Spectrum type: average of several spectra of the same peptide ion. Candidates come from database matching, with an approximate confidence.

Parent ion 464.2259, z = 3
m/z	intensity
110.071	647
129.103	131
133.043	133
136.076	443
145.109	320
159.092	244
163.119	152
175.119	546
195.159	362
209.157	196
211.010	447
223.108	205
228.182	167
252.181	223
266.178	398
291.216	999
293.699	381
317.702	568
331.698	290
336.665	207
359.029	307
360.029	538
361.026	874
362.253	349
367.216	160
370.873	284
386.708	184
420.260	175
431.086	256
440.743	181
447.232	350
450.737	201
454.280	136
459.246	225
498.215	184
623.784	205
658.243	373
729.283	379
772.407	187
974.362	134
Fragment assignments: {"133.043": "immonium C(cam)", "136.076": "immonium Y", "145.109": "cleaved tag", "175.119": "y1", "209.157": "b1^2+", "266.178": "b2^2+", "331.698": "b3^2+", "367.216": "b4^2+", "447.232": "b5^2+", "498.215": "y3", "658.243": "y4", "729.283": "y5", "974.362": "y7"}
First choice: (itraq4)-K(itraq4)NMAC(cam)YC(cam)R
Conf.: firm, 99%
Modifications: an iTRAQ 4-plex tag on the N-terminus, an iTRAQ 4-plex tag on K1, carbamidomethylation on C5 and carbamidomethylation on C7 | Matched intensity: 31% | Bond coverage: 6 of 7

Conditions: Source species: Plasmodium falciparum. Precursors were fragmented using HCD.